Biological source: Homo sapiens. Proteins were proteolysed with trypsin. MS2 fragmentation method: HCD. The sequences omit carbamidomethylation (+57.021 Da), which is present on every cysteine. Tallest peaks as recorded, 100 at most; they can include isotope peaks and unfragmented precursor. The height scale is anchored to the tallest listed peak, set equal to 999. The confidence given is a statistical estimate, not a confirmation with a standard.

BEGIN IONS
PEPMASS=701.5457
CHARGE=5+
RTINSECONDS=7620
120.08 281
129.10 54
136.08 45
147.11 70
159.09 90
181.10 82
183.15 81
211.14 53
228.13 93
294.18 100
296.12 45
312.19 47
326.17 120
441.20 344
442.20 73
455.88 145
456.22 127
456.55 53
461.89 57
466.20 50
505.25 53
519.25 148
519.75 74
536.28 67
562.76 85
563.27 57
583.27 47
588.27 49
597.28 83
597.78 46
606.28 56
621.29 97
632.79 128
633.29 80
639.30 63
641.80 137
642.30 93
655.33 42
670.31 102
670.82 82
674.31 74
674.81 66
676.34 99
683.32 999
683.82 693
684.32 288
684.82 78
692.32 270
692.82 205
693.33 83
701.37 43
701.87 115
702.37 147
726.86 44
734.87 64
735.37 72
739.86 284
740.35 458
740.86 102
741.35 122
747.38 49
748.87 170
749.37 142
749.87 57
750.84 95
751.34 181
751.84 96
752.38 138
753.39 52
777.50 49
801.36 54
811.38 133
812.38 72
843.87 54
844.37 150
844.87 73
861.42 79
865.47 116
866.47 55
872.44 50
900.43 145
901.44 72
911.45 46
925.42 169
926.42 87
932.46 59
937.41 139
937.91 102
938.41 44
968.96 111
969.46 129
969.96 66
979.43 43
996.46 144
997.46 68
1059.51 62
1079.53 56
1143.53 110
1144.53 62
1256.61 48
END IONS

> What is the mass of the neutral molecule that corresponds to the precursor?
3502.692 Da, which is the difference m/z − 1.00728 multiplied by 5.

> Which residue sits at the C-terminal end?
The residue is lysine (K).

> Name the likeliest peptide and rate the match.
1. RNEHTYVHSSATIPLDDPTLLFANAGM[+15.9949]NQFK (99%)

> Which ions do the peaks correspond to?
120.08 imm(F); 129.10 y1-H2O; 136.08 imm(Y); 147.11 y1; 183.15 IP-CO internal; 211.14 IP internal; 294.18 y2; 312.19 TIP internal; 326.17 PLD internal; 441.20 PLDD internal; 442.20 PLDD internal M+1; 461.89 b12^3+; 519.25 b8^2+; 519.75 b8^2+ M+1; 536.28 y4; 562.76 b9^2+; 563.27 b9^2+ M+1; 597.28 b10-H2O^2+; 597.78 b10-H2O^2+ M+1; 606.28 b10^2+; 632.79 b11-H2O^2+; 633.29 b11-H2O^2+ M+1; 639.30 PLDDPT internal; 641.80 b11^2+; 642.30 b11^2+ M+1; 676.34 y6-CH4SO; 683.32 y5; 684.32 y5 M+1; 692.32 b12^2+; 692.82 b12^2+ M+1; 693.33 b12^2+ M+2; 739.86 b13-H2O^2+; 747.38 y7-CH4SO; 748.87 b13^2+; 749.37 b13^2+ M+1; 749.87 b13^2+ M+2; 801.36 b6; 811.38 y7; 812.38 y7 M+1; 861.42 y8-CH4SO; 872.44 a7; 900.43 b7; 901.44 b7 M+1; 911.45 b16^2+; 925.42 y8; 926.42 y8 M+1; 932.46 y9-CH4SO; 968.96 b17^2+; 969.46 b17^2+ M+1; 969.96 b17^2+ M+2; 979.43 y9-NH3; 996.46 y9; 997.46 y9 M+1; 1059.51 b19-NH3^2+; 1079.53 y10-CH4SO; 1143.53 y10; 1144.53 y10 M+1; 1256.61 y11

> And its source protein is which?
Alanine--tRNA ligase, cytoplasmic (AARS1, P49588), residues 20 to 50.